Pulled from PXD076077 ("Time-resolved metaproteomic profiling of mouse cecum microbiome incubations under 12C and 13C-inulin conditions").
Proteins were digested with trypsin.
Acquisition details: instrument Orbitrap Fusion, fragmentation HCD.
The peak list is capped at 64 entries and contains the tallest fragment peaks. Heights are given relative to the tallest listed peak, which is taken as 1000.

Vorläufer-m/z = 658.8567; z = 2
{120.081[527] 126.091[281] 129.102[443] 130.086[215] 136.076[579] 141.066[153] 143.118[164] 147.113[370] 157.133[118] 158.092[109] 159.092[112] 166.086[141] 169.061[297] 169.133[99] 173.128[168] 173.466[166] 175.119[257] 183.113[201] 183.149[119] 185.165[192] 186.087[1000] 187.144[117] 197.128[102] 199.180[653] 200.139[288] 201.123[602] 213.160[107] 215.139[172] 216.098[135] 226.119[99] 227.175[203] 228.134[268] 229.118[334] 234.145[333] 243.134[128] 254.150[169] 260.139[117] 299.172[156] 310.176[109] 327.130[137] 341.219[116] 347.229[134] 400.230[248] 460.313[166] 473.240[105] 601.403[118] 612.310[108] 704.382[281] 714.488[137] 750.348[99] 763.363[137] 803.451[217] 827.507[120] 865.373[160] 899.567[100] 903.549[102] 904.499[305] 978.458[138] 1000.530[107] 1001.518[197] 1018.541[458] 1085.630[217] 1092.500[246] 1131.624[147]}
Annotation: y1 = 147.113, y2 = 234.145, y3 = 347.229, y4 = 460.313, y6 = 704.382, y7 = 803.451, y8 = 904.499, y9 = 1018.541, y10 = 1131.624, b2 = 186.087, b3 = 299.172, y1-H2O = 129.102, y1-NH3 = 130.086, y9-H2O = 1000.530, y9-NH3 = 1001.518, b2-NH3 = 169.061, a2 = 158.092
Hits:
1. ANINTVEDLISK	99%
Elemental formula: C56H97N15O21
Theoretical neutral mass: 1315.6983 Da
Matched intensity: 35%